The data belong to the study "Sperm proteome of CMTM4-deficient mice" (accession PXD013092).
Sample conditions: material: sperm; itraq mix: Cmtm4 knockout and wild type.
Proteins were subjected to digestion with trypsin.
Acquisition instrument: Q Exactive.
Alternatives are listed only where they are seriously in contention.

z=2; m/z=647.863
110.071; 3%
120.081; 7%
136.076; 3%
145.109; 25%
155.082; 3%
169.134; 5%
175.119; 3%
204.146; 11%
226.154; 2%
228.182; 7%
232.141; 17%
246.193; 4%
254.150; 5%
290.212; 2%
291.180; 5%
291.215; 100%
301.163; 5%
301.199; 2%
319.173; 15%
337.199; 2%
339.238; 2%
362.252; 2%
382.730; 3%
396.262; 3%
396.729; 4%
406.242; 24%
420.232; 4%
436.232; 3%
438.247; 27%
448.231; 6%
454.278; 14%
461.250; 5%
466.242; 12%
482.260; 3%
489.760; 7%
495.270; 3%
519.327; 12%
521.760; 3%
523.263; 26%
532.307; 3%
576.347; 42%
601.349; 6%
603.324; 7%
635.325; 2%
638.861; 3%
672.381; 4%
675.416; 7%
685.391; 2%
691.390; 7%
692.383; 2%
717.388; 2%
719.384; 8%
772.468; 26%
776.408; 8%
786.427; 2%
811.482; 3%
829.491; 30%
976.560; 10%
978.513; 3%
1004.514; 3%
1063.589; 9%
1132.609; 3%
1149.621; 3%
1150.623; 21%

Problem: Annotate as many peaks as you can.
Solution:
y1 +K(+144.10) 291.22
y2 +D 406.24
y3 +L 519.33
y4 +G 576.35
y5 +V 675.42
y6 +P 772.47
y7 +G 829.49
y8 +F 976.56
y9 +S 1063.59
b1 +(+144.10)-S 232.14
b2 +S 319.17
b3 +F 466.24
b4 +G 523.26
b6 +PV 719.38
b7 +G 776.41
b9 +LD 1004.51
y7-H2O 811.48
b2-H2O 301.16
b3-H2O 448.23
a1 204.15
a2 291.18
a3 438.25
a4 495.27
a6 691.39
p-H2O^2 638.86
GP internal 155.08
GPV internal 254.15
PVGLD internal 482.26
imm F 120.08
cleaved tag 145.11

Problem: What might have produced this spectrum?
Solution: (+144.10)-SSFGPVGLDK(+144.10)
Match probability: 0.99

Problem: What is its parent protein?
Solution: T-complex protein 1 subunit alpha (Tcp1, P11983), residues 34 to 43.

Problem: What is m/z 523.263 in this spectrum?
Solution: mz=523.263; ion=b4; description=the first 4 residues (SSFG), charge 1+

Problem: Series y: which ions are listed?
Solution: y1, y2, y3, y4, y5, y6, y7, y8 and y9.

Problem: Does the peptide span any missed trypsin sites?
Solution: Missed sites: 0.